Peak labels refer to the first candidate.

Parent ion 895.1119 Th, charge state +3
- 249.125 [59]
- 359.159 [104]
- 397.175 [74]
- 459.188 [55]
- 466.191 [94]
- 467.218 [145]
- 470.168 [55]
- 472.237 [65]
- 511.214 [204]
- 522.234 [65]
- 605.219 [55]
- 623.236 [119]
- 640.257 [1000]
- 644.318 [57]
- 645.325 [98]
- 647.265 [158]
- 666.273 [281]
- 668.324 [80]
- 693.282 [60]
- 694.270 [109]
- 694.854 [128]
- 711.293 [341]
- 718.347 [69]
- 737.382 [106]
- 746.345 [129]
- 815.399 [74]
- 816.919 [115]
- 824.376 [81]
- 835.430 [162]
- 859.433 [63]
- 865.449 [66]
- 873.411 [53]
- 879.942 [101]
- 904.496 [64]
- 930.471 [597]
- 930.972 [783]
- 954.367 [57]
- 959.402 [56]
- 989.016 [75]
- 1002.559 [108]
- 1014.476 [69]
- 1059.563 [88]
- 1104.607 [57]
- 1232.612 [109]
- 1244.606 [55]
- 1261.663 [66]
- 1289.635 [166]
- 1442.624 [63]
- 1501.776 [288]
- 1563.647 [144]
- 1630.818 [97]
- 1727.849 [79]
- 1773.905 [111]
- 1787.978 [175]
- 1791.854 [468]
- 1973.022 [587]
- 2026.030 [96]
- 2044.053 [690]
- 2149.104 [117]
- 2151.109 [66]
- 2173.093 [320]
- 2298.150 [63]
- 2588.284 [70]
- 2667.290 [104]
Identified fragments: 737.382 -> y6, 1232.612 -> y10, 1289.635 -> y11, 645.325 -> y11^2, 694.854 -> y12^2, 1501.776 -> y13, 1630.818 -> y14, 879.942 -> y15^2, 930.471 -> y16^2, 1973.022 -> y17, 2044.053 -> y18, 2173.093 -> y19, 397.175 -> b4, 511.214 -> b5, 640.257 -> b6, 711.293 -> b7, 824.376 -> b8, 2026.030 -> y18-H2O, 623.236 -> b6-NH3, 693.282 -> b7-H2O, 694.270 -> b7-NH3, 359.159 -> internal TQE, 472.237 -> internal ITQE, 930.972 -> y16^2 isotope
Candidate peptides:
1) [Gln->pyro-Glu]-QLGDNEAITQEIVGC[Propionamide]AHLENYALK | high, 99%
Molecular formula: C116H183N31O40S
Calculated monoisotopic mass: 2682.2959 Da
Intensity explained: 61%
Bonds covered: 12 of 23
Residues whose order the peaks leave open: Q1-D4, C15-L18, E19-K24

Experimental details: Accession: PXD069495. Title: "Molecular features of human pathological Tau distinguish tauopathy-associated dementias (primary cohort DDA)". Sample organism: Homo sapiens. The sample: material: cerebral cortex; clinical group: Alzheimer disease; extract: sarkosyl-insoluble fraction. enzyme=trypsin. Measurements were performed with timsTOF Pro as the instrument.